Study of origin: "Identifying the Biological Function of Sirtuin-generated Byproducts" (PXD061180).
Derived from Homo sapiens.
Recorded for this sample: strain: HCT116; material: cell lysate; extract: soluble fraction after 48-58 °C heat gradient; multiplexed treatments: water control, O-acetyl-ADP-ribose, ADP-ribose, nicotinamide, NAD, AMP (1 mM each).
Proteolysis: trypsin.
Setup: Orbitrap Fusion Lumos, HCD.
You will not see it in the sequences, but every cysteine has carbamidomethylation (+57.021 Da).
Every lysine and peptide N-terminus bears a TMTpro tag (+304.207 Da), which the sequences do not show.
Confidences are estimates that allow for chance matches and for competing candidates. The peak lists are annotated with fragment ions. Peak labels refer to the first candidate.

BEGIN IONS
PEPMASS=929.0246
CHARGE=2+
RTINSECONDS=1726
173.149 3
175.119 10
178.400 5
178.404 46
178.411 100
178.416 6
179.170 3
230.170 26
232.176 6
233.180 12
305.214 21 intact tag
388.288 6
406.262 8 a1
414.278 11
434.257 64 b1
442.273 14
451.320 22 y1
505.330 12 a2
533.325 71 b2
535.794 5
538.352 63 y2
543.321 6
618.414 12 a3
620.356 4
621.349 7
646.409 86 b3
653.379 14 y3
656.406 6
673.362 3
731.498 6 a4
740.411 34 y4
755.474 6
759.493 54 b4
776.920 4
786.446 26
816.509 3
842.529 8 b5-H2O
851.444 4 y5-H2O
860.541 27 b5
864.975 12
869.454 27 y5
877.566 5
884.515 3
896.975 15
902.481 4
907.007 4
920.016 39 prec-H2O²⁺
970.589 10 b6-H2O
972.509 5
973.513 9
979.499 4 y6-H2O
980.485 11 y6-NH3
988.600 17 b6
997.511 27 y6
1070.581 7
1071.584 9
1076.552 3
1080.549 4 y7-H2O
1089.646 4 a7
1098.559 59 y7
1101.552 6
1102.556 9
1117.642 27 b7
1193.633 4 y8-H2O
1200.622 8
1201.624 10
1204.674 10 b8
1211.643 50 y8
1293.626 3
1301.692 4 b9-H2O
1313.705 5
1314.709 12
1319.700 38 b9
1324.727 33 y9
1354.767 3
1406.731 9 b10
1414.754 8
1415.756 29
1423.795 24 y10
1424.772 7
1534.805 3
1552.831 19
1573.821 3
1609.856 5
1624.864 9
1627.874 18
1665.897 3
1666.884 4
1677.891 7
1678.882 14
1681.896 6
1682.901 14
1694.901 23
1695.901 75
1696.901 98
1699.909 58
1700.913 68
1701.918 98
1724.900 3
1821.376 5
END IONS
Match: EVILTQESDSK
Confidence in the match: near certain
PTMs: only the fixed ones
Monoisotopic mass: 1856.0388 Da
Mass error: -2.2 ppm
Matched intensity: 47%
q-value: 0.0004
Protein's organism: Homo sapiens
Observed mass: 1856.035 Da
Order taken from the database: none